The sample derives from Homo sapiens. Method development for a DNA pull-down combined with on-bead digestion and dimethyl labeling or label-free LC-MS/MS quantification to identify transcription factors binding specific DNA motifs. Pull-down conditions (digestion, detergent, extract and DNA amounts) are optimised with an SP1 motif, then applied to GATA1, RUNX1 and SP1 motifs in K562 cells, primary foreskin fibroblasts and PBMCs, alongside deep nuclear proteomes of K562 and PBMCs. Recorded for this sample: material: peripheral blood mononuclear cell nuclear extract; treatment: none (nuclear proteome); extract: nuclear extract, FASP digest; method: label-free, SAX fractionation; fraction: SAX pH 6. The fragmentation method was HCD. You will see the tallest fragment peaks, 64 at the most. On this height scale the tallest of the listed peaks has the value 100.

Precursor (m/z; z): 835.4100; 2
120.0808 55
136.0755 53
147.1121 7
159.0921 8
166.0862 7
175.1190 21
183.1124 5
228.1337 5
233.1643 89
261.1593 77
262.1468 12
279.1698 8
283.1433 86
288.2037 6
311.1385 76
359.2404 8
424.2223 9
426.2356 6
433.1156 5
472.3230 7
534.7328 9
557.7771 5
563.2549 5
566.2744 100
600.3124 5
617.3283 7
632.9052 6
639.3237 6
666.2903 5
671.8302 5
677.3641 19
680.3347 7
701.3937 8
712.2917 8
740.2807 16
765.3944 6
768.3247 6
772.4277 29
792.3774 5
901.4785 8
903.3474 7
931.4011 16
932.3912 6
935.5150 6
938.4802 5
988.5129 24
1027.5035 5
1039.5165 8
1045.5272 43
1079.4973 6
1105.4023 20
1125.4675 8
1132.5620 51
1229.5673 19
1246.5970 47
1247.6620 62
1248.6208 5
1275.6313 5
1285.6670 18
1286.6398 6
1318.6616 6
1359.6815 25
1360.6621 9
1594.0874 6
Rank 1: YFLNSGSEANDLALR (99%)
PTMs: none
Mass error: -3.2 ppm
Matched intensity: 62%
Bond coverage: 12 of 14
Organism: Homo sapiens
Stretches of unproven order: Y1-F2, N10-D11
Matched peaks: y1 175.12; y2 288.20; y3 359.24; y4 472.32; y6 701.39; y7 772.43; y8 901.48; y9 988.51; y10 1045.53; y11 1132.56; y12 1246.60; y13 1359.68; y13(2+) 680.33; b2 311.14; b3 424.22; y10-H2O 1027.50; y11-H2O(2+) 557.78; y12-NH3 1229.57; y13-NH3(2+) 671.83; a2 283.14; internal LN 228.13; internal FL-CO 233.16; internal FL 261.16; imm F 120.08; imm Y 136.08